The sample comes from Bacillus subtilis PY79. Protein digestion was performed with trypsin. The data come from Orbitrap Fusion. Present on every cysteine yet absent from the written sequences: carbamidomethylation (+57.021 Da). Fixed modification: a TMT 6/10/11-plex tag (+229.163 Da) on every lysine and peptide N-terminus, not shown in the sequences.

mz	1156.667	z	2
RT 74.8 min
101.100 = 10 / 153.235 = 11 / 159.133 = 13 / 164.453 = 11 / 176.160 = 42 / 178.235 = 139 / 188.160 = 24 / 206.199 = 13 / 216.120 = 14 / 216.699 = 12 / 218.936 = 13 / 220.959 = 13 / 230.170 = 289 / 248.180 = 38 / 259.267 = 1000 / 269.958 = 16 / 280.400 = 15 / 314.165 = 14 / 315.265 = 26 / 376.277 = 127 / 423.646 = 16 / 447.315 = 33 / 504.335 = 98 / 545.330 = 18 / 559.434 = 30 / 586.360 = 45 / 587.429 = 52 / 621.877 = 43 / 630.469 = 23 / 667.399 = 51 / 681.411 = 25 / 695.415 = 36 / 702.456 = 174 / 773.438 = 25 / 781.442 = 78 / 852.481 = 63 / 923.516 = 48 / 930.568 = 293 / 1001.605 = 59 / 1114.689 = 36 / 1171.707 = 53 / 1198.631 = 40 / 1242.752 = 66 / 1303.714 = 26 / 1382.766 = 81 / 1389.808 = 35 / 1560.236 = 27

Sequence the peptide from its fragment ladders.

Precursor record: m/z 1156.667 | charge 2+ | neutral mass 2311.319 Da.

y series read C-terminus first; origin at water plus a proton (19.018):
y1 376.277: +357.259 = K(+229.16)
y2 447.315: +71.038 = A
y3 504.335: +57.020 = G
y4 667.399: +163.064 = Y
y5 781.442: +114.043 = N
y6 852.481: +71.039 = A
y7 923.516: +71.035 = A
y 1382.766: +459.250 = a gap of unknown composition
The whole peptide (MH+) lies 929.56 above the last y ion, matching a gap of unknown composition

In the b series, reading runs from the N-terminus and begins at a proton (1.007):
b1 587.429: +586.422 = K(+229.16) with the terminal +229.16
b2 702.456: +115.027 = D
b4 930.568: +228.112 = tentatively D + L/I, or E + V, or M + P, order unknown
b5 1001.605: +71.037 = A
b6 1114.689: +113.084 = L/I
b7 1171.707: +57.018 = G
b8 1242.752: +71.045 = A
b9 1389.808: +147.056 = F

Sequence with mass gaps: KD[228.112]ALGAFAANYGAK. L = Leu or Ile.

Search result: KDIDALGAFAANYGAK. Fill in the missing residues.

ID weighs 228.111, for the gap of 228.112.
The whole peptide comes to 2311.314 Da, against 2311.319 measured.

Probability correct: 0.99
Fragment ions: y1 = 376.28; y2 = 447.32; y3 = 504.34; y4 = 667.40; y5 = 781.44; y6 = 852.48; y7 = 923.52; y12 = 1382.77; b1 = 587.43; b2 = 702.46; b4 = 930.57; b5 = 1001.61; b6 = 1114.69; b7 = 1171.71; b8 = 1242.75; b8++ = 621.88; b9 = 1389.81; b9++ = 695.42; a1 = 559.43; whole tag = 230.17